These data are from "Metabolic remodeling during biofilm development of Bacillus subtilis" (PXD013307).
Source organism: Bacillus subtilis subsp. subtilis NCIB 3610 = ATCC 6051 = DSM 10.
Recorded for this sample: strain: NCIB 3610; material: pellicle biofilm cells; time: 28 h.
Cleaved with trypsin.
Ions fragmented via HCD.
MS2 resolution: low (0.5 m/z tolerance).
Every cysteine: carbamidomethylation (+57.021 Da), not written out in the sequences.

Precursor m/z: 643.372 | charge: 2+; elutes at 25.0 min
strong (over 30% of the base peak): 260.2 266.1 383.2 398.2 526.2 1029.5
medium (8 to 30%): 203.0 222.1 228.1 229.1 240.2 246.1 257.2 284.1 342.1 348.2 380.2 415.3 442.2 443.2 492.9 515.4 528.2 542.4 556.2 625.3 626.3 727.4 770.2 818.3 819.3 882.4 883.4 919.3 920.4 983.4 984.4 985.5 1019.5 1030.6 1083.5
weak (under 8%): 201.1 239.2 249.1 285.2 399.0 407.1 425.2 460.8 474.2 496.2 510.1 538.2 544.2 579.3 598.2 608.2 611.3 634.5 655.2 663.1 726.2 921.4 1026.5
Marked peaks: 260.2 [y2], 474.2 [y4], 1029.5 [y9], 515.4 [y9++], 579.3 [y10++], 257.2 [b2], 598.2 [b5], 1026.5 [b9], 239.2 [b2-H2O], 240.2 [b2-NH3], 634.5 [p-H2O++], 1030.6 [y9 isotope]
Matches:
- KKPEDTIVDIK	0.99
PTMs: none | Elemental formula: C57H100N14O19 | Theoretical neutral mass: 1284.7289 Da | Explained intensity: 17% | Cleavages seen: 5 of 10 | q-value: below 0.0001